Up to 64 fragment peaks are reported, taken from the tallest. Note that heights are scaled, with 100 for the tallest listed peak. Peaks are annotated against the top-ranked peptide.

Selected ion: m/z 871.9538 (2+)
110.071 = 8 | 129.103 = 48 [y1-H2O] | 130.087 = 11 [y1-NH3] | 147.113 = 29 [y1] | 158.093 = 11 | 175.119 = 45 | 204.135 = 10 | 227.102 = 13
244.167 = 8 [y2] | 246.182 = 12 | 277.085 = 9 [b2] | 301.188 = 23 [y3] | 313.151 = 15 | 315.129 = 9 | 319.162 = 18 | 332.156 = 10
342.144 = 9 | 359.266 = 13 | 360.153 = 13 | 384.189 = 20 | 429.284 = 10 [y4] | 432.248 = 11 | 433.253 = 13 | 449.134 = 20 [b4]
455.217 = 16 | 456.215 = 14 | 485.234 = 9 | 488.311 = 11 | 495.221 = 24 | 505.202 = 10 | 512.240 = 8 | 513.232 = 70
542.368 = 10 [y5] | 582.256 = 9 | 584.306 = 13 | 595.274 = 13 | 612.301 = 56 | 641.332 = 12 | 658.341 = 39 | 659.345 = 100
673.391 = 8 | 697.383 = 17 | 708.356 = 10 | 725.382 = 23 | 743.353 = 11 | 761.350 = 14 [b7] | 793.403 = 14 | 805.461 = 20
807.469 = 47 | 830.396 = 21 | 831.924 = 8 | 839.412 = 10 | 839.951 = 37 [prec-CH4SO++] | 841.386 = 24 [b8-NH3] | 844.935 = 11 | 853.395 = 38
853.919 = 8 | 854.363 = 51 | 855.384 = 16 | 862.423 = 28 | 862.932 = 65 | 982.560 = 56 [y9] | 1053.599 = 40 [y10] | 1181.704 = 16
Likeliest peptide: M[+15.9949]EGDLKAPEVDIKGPK, very strong, 99%
PTMs: oxidation on M1
Calculated mass: 1741.8920 Da
Matched intensity: 24%
Bond coverage: 9 of 15
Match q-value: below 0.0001
Source protein: Neuroblast differentiation-associated protein AHNAK (AHNAK, Q09666)
Species: Homo sapiens

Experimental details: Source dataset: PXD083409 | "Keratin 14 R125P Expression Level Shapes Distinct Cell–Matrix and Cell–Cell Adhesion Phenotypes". Sample from Homo sapiens. Sample details: material: integrin adhesion complexes from keratinocytes; time: 72 h culture; extract: DTBP-crosslinked integrin adhesion complex isolation, in-gel trypsin digestion. Digestion enzyme: trypsin. Run on Q Exactive HF.